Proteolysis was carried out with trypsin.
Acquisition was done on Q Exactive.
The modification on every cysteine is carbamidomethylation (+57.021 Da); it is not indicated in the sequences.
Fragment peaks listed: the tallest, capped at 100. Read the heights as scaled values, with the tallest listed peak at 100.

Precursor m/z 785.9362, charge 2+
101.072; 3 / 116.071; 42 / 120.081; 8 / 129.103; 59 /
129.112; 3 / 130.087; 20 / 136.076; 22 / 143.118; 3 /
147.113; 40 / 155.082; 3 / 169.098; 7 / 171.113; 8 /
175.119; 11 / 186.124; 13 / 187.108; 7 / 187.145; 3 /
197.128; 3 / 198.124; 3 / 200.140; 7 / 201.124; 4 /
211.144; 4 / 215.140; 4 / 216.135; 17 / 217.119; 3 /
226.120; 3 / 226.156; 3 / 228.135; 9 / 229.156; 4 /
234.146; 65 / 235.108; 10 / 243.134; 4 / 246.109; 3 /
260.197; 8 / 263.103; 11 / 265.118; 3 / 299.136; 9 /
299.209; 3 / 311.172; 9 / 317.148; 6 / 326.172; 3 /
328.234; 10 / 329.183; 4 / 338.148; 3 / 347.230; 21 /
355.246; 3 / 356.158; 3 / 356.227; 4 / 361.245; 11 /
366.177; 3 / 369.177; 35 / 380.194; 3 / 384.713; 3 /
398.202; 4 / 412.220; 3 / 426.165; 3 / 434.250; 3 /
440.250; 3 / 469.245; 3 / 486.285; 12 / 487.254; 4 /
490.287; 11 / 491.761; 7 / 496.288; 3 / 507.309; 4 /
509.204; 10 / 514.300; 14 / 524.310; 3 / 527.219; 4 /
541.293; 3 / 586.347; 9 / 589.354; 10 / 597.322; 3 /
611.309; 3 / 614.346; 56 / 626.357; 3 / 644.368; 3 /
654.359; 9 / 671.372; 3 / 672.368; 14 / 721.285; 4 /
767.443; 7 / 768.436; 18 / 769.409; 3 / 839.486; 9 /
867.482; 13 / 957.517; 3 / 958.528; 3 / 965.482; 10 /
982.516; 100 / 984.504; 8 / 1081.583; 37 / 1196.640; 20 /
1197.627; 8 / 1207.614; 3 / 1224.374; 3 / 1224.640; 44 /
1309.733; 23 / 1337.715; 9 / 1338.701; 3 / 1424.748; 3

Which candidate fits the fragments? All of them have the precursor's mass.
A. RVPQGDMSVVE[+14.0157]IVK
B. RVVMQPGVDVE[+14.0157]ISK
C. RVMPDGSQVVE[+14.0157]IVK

B, that is, RVVMQPGVDVE[+14.0157]ISK.

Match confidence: high
Identified fragments: 147.113 y1, 234.146 y2, 347.230 y3, 490.287 y4, 589.354 y5, 957.517 y9, 355.246 b3, 486.285 b4, 614.346 b5, 384.713 b7^2, 867.482 b8, 434.250 b8^2, 982.516 b9, 491.761 b9^2, 1081.583 b10, 541.293 b10^2, 1224.640 b11, 1337.715 b12, 1424.748 b13, 129.103 y1-H2O, 130.087 y1-NH3, 216.135 y2-H2O, 217.119 y2-NH3, 597.322 b5-NH3, 965.482 b9-NH3, 1207.614 b11-NH3, 129.112 a1, 586.347 a5, 1196.640 a11, 1309.733 a12, 155.082 int(PG), 198.124 int(QP-CO), 201.124 int(IS), 215.140 int(VE[+14.0157]-CO), 226.120 int(QP), 243.134 int(VE[+14.0157]), 369.177 int(PGVD), 101.072 Q immonium, 958.528 y9+i